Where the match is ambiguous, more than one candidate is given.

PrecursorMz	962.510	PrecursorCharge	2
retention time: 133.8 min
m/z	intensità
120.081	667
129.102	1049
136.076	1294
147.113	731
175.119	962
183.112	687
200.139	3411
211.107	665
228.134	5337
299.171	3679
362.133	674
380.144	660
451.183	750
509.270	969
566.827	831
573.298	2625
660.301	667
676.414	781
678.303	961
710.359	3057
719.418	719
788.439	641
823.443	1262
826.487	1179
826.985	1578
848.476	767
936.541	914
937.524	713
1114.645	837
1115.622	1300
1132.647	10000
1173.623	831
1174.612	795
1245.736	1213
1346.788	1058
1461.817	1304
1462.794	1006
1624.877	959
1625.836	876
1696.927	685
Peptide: NLAYDTLPVLIHGNGPTK picked at isotope +1 - very likely, 90%
Modified residues: none
Chemical formula: C87H139N23O26
Calculated monoisotopic mass: 1922.0262 Da
Explained intensity: 77%
Cleavages seen: 11 of 17
Species: Homo sapiens
What each peak is: 147.113 = y1, 573.298 = y6, 710.359 = y7, 823.443 = y8, 936.541 = y9, 1132.647 = y11, 566.827 = y11^2, 1245.736 = y12, 1346.788 = y13, 1461.817 = y14, 1624.877 = y15, 228.134 = b2, 299.171 = b3, 678.303 = b6, 129.102 = y1-H2O, 1114.645 = y11-H2O, 1115.622 = y11-NH3, 211.107 = b2-NH3, 660.301 = b6-H2O, 200.139 = a2, 362.133 = internal YDT-H2O, 380.144 = internal YDT, 451.183 = internal AYDT, 136.076 = imm Y

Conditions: This sample is of Homo sapiens origin. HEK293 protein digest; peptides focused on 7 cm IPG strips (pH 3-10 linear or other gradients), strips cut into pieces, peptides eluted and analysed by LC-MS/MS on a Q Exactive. Sample details: run type: fraction series; strain: HEK293; material: cells; dose: 250 µg peptide; fraction: 06. Proteins were digested with trypsin. Tandem mass spectra were obtained by HCD.